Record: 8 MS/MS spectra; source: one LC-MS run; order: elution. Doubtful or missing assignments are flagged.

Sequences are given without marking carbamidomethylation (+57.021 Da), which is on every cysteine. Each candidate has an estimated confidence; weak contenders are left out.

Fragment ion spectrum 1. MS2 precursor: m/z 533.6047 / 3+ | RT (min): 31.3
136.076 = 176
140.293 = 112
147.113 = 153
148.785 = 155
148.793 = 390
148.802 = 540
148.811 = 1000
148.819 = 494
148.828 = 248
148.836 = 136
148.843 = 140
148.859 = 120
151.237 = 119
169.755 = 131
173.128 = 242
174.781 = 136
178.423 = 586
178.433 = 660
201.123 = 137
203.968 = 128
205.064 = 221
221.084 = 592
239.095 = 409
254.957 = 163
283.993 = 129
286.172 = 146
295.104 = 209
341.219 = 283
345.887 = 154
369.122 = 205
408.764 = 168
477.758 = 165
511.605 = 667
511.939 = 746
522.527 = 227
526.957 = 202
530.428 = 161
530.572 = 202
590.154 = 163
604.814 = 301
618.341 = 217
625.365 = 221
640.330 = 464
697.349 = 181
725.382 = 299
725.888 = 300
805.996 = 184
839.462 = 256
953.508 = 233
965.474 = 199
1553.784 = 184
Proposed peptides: {"M[Oxidation]GLAFESTKSTSPPK with an M+2 precursor": 0.65}
Ion assignments:
  147.113 y1
  341.219 y3
  604.814 y11²⁺
  640.330 y12²⁺
  725.382 y14²⁺
  205.064 b2
  511.605 parent-CH4SO³⁺
  511.939 parent-CH4SO³⁺ iso1
  725.888 y14²⁺ iso1

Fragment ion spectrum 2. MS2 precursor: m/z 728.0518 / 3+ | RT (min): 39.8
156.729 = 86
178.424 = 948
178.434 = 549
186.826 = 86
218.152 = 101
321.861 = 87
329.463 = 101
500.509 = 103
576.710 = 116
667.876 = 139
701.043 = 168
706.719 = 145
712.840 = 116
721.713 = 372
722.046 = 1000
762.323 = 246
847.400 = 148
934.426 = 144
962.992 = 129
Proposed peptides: {"QKLHELQEKLSPLGEEM[Oxidation]R with an M+1 precursor": 0.60}
Ion assignments:
  847.400 y7
  934.426 y8
  962.992 y16²⁺
  667.876 b11²⁺
  721.713 parent-H2O³⁺
  722.046 parent-NH3³⁺

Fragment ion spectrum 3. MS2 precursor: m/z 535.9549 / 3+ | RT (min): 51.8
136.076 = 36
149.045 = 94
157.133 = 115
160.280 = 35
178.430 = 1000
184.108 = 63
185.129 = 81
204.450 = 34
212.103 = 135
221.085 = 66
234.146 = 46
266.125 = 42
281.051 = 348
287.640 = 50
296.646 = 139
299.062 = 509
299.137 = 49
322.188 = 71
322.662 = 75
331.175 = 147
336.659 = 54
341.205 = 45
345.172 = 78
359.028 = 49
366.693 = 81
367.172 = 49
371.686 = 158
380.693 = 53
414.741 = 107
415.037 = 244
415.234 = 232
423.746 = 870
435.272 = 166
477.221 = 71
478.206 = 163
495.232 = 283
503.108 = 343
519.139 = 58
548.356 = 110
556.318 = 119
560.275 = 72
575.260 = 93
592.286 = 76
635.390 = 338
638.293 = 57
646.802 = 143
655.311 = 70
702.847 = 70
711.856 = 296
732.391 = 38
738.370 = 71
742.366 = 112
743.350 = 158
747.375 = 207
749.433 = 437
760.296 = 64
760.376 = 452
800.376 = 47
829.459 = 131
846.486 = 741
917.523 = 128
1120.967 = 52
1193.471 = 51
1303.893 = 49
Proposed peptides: {"QTHQPPAPNSLIRF": 0.99}
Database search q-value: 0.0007
Ion assignments:
  322.188 y2
  435.272 y3
  548.356 y4
  635.390 y5
  749.433 y6
  846.486 y7
  423.746 y7²⁺
  917.523 y8
  556.318 y10²⁺
  367.172 b3
  495.232 b4
  592.286 b5
  296.646 b5²⁺
  345.172 b6²⁺
  760.376 b7
  380.693 b7²⁺
  829.459 y7-NH3
  414.741 y7-H2O²⁺
  415.234 y7-NH3²⁺
  212.103 b2-H2O
  477.221 b4-H2O
  478.206 b4-NH3
  575.260 b5-NH3
  287.640 b5-H2O²⁺
  336.659 b6-NH3²⁺
  742.366 b7-H2O
  743.350 b7-NH3
  371.686 b7-H2O²⁺
  266.125 internal HQ
  299.137 internal PNS

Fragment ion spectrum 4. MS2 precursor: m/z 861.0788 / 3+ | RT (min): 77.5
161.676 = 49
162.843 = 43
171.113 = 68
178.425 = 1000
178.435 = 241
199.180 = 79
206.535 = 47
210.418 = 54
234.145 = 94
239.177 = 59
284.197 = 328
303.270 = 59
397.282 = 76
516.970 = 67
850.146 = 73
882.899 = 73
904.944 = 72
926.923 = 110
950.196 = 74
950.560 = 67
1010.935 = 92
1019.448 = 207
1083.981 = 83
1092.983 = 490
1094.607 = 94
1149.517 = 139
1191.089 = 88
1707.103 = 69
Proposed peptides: {"GLLIFDASSSW[Dioxidation]GPQM[Oxidation]SASVHLDSK": 0.30}
Ion assignments:
  234.145 y2
  882.899 y16²⁺
  1019.448 y19²⁺
  1092.983 y20²⁺
  1149.517 y21²⁺
  171.113 b2
  284.197 b3
  397.282 b4
  1010.935 y19-NH3²⁺
  1083.981 y20-H2O²⁺

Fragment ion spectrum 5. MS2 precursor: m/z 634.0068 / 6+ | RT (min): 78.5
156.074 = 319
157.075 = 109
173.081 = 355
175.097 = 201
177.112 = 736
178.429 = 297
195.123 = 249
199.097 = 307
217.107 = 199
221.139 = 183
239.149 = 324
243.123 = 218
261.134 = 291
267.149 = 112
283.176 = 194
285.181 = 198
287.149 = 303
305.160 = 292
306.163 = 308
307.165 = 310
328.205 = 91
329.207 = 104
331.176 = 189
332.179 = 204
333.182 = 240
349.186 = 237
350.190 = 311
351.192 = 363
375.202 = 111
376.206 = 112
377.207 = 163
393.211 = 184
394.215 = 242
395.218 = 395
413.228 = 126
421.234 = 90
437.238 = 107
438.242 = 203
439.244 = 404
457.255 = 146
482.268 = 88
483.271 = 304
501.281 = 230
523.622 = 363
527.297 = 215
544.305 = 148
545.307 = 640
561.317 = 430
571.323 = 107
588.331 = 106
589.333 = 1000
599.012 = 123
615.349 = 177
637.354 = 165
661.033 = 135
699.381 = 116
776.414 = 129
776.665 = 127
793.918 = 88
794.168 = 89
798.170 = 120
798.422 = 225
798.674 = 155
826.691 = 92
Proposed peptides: {"FFSLLSGSLNSHGLELNADILGTDKINSGAHKATLR with an M+2 precursor": 0.50}
Ion assignments:
  523.622 y15³⁺
  561.317 y16³⁺
  599.012 y17³⁺
  637.354 y18³⁺
  661.033 y19³⁺
  776.414 y15-NH3²⁺
  267.149 a2

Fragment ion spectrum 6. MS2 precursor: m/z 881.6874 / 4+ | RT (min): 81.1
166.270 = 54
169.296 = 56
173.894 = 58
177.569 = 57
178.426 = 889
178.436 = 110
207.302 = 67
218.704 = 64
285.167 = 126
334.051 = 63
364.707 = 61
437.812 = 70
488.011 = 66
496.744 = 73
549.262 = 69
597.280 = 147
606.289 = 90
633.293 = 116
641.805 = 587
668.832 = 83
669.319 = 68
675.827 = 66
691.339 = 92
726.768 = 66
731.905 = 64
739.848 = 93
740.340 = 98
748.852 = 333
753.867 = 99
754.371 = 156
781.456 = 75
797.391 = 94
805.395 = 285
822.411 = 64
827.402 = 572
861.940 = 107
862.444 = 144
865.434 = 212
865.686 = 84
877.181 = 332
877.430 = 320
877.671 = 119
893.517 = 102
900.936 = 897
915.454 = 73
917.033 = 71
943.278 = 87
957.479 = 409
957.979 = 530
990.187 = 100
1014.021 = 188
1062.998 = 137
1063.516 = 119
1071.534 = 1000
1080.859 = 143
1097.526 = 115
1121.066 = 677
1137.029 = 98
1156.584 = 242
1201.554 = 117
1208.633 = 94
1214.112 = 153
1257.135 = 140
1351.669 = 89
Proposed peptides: {"QRPPDLDTSSNAVDLLFFTDESGDSRGWKLR with an M+1 precursor": 0.90}
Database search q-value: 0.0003
Ion assignments:
  753.867 y13²⁺
  827.402 y14²⁺
  900.936 y15²⁺
  957.479 y16²⁺
  1014.021 y17²⁺
  1071.534 y18²⁺
  1121.066 y19²⁺
  1156.584 y20²⁺
  1257.135 y22²⁺
  285.167 b2
  822.411 b7
  1097.526 b10
  549.262 b10²⁺
  606.289 b11²⁺
  641.805 b12²⁺
  691.339 b13²⁺
  748.852 b14²⁺
  805.395 b15²⁺
  861.940 b16²⁺
  496.744 b9-H2O²⁺
  597.280 b11-H2O²⁺
  633.293 b12-NH3²⁺
  739.848 b14-H2O²⁺
  740.340 b14-NH3²⁺
  877.181 parent-NH3⁴⁺
  754.371 y13²⁺ iso1
  862.444 b16²⁺ iso1
  877.430 parent-NH3⁴⁺ iso1
  957.979 y16²⁺ iso1

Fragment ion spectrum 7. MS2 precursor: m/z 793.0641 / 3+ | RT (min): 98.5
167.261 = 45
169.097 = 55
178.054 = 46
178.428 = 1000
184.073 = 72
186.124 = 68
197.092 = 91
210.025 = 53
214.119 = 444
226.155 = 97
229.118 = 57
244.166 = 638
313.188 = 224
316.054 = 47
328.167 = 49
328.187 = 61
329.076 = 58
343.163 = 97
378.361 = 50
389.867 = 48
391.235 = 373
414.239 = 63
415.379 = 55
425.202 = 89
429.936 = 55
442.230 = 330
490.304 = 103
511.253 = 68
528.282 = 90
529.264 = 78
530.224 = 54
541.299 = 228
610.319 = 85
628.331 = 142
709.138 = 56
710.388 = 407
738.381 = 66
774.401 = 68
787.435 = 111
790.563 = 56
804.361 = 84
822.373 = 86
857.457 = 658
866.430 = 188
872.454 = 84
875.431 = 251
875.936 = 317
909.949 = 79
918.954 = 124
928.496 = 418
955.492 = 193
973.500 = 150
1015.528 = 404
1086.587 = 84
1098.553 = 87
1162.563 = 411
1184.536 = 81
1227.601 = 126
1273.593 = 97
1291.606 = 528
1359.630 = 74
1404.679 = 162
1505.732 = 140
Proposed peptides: {"VNVEVSPFTIEM[Oxidation]SAFGYVFPK": 0.99}
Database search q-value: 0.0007
Ion assignments:
  244.166 y2
  391.235 y3
  490.304 y4
  710.388 y6
  857.457 y7
  928.496 y8
  1015.528 y9
  1162.563 y10
  1291.606 y11
  1404.679 y12
  1505.732 y13
  875.431 y15²⁺
  918.954 y16²⁺
  214.119 b2
  313.188 b3
  442.230 b4
  541.299 b5
  628.331 b6
  872.454 b8
  973.500 b9
  1086.587 b10
  226.155 y2-H2O
  1227.601 y11-CH4SO
  1273.593 y11-H2O
  866.430 y15-H2O²⁺
  909.949 y16-H2O²⁺
  197.092 b2-NH3
  425.202 b4-NH3
  610.319 b6-H2O
  955.492 b9-H2O
  186.124 a2
  414.239 a4
  229.118 internal VE
  328.187 internal VEV
  343.163 internal NVE
  875.936 y15²⁺ iso1

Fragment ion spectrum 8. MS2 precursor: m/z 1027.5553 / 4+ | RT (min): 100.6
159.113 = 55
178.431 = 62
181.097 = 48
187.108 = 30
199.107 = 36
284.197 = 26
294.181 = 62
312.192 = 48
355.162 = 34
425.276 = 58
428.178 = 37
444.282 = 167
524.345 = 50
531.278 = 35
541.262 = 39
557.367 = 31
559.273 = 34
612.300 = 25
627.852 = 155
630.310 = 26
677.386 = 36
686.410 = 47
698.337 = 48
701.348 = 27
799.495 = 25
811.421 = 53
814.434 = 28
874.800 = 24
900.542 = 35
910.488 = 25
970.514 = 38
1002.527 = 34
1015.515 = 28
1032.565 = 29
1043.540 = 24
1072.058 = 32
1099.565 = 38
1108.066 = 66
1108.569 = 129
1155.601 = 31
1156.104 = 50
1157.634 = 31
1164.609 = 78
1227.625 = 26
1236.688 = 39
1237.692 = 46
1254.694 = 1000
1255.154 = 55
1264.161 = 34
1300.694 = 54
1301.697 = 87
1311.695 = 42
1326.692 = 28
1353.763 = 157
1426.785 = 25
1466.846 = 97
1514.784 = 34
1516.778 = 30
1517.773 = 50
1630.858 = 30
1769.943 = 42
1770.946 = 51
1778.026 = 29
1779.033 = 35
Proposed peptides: {"SVSDGIAALDLNAVANKIADFELPTIIVPEQTIEIPSIK with an M+2 precursor": 0.60, "SVSDGIAALDLNAVAN[Deamidated]KIADFELPTIIVPEQTIEIPSIK with an M+1 precursor": 0.30}
Ion assignments (top candidate):
  444.282 y4
  557.367 y5
  686.410 y6
  799.495 y7
  900.542 y8
  1157.634 y10
  1254.694 y11
  627.852 y11²⁺
  1353.763 y12
  677.386 y12²⁺
  1466.846 y13
  1778.026 y16
  187.108 b2
  559.273 b6
  630.310 b7
  701.348 b8
  814.434 b9
  1227.625 b13
  1326.692 b14
  1043.540 b21²⁺
  1108.066 b22²⁺
  1164.609 b23²⁺
  1236.688 y11-H2O
  428.178 b5-H2O
  541.262 b6-H2O
  612.300 b7-H2O
  1155.601 b23-H2O²⁺
  1156.104 b23-NH3²⁺
  1255.154 b25-NH3²⁺
  1311.695 b26-NH3²⁺
  159.113 a2
  531.278 a6
  181.097 internal PT-H2O
  199.107 internal PT
  294.181 internal LPT-H2O
  312.192 internal LPT
  355.162 internal PEQ
  425.276 internal LPTI
  524.345 internal PTIIV
  698.337 internal PEQTIE
  1108.569 b22²⁺ iso1
  1237.692 y11-H2O iso1
  1779.033 y16 iso1

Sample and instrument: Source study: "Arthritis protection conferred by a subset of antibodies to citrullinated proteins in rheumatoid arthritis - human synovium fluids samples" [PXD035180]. Origin (species): Homo sapiens. The sample: material: synovial fluid, immunoprecipitated; clinical group: rheumatoid arthritis. Protein cleavage by trypsin. Instrument and fragmentation method: Orbitrap Fusion Lumos, HCD.